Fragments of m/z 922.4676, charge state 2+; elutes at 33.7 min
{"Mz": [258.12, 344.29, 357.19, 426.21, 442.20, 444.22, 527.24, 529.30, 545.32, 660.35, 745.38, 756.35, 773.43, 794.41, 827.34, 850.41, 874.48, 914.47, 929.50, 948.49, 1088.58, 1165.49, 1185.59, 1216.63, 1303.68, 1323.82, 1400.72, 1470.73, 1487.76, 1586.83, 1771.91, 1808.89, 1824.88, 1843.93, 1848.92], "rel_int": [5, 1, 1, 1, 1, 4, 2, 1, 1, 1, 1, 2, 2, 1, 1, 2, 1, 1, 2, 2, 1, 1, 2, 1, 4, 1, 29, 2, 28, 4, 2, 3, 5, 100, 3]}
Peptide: AWVSPSQDVTIDGVEIK
Confidence in the match: confident, 99%
Modifications: none | Formula: C82H130N20O28 | Calculated mass: 1842.9363 Da | Precursor error: -8.5 ppm | Bond coverage: 10 of 16 | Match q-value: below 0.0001 | Protein match: Uncharacterized protein (PDIGIT_LOCUS15477, A0A9W4UX14) | Residues the ladder does not order: A1-W2, D8-V9, G13-K17
Assigned peaks: {"y5": 545.32, "y6": 660.35, "y7": 773.43, "y8": 874.48, "y10": 1088.58, "y11": 1216.63, "y12": 1303.68, "y13": 1400.72, "y14": 1487.76, "y15": 1586.83, "b2": 258.12, "b3": 357.19, "b4": 444.22, "b7": 756.35, "y14-NH3": 1470.73, "b4-H2O": 426.21, "prec": 1843.93, "PSQDV internal": 527.24}

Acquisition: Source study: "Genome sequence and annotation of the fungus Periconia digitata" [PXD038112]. Source species: Periconia digitata. Sample conditions: strain: Y3 (CNCM I-4278); material: mycelium. Proteins were digested with trypsin. Measured on timsTOF Pro.